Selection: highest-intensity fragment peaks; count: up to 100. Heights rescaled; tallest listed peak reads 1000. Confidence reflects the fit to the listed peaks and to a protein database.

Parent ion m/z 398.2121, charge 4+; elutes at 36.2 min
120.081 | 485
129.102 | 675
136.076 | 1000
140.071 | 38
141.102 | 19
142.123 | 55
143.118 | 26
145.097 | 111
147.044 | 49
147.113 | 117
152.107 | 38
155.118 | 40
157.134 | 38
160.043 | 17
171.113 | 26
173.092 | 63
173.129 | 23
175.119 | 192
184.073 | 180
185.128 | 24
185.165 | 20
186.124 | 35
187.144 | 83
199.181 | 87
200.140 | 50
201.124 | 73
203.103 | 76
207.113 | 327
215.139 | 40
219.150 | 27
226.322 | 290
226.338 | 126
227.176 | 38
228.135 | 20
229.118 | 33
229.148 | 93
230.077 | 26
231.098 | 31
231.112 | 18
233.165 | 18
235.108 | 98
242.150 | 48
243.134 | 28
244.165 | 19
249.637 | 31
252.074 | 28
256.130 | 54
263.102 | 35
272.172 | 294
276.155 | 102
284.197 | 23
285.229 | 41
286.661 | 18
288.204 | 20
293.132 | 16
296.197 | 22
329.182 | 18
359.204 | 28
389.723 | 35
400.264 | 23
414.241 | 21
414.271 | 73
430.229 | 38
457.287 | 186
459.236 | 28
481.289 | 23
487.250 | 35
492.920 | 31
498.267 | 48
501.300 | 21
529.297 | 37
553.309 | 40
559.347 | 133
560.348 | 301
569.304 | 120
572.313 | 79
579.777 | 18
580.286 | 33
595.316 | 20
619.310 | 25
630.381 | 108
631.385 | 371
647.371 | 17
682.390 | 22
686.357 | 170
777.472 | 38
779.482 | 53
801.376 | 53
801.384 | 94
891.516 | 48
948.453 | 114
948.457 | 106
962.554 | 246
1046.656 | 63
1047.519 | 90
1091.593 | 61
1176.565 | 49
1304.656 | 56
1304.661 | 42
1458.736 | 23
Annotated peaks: 175.12 is y1 +R; 272.17 is y2 +P; 400.26 is y3 +K; 457.29 is y4 +G; 229.15 is y4^2; 572.31 is y5 +D; 286.66 is y5^2; 686.36 is y6 +N; 801.38 is y7 +D; 948.45 is y8 +F; 1047.52 is y9 +V; 1176.57 is y10 +E; 1304.66 is y11 +K; 459.24 is y12^3 +A; 492.92 is y13^3 +T; 215.14 is b2 +LT; 414.27 is b4 +AK; 579.78 is y10-18^2; 1458.74 is y13-18; 187.14 is a2; 329.18 is int. AKE; 430.23 is int. TAKE; 120.08 is imm. F
Plausible peptides:
  LTAKEVFDNDGKPR | near certain
Bonds covered: 13 of 13
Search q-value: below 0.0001
Source protein: Protein phosphatase 3 catalytic subunit alpha (Ppp3ca, P63329)
Organism: Rattus norvegicus

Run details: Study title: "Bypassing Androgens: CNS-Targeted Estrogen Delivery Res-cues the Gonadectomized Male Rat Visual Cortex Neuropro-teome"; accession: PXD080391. Sample species: Rattus norvegicus. Digestion: trypsin. The peptides were measured on Orbitrap Exploris 480.